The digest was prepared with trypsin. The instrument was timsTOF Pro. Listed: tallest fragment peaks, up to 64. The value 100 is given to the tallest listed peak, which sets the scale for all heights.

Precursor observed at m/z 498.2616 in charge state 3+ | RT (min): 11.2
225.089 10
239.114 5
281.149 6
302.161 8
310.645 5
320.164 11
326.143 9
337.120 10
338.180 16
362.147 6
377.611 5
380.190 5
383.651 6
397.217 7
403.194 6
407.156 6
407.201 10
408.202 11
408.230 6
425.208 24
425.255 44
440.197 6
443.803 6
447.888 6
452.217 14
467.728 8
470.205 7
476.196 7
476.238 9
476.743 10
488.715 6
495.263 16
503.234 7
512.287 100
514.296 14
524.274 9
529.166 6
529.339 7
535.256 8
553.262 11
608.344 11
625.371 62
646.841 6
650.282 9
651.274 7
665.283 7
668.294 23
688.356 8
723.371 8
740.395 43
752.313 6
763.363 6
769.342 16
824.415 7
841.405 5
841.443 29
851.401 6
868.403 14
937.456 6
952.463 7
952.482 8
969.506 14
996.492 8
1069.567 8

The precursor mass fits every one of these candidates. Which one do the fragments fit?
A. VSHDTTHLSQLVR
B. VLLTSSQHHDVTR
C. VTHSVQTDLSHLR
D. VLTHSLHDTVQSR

C

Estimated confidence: secure, 99%
Fragment ions: y4 (512.287); y5 (625.371); y3 (425.255); y6 (740.395); y7 (841.443); b4 (425.208); y4-NH3 (495.263); b3 (338.180); b8 (868.403); y8 (969.506); int HSVQ (452.217); b3-H2O (320.164); y5-NH3 (608.344); y8-NH3(2+) (476.743); b4-H2O (407.201); int THS (326.143); b5 (524.274); y8-NH3 (952.482); y6-NH3 (723.371); y12-H2O(2+) (688.356); a4 (397.217); y7-NH3 (824.415); y3-NH3 (408.230)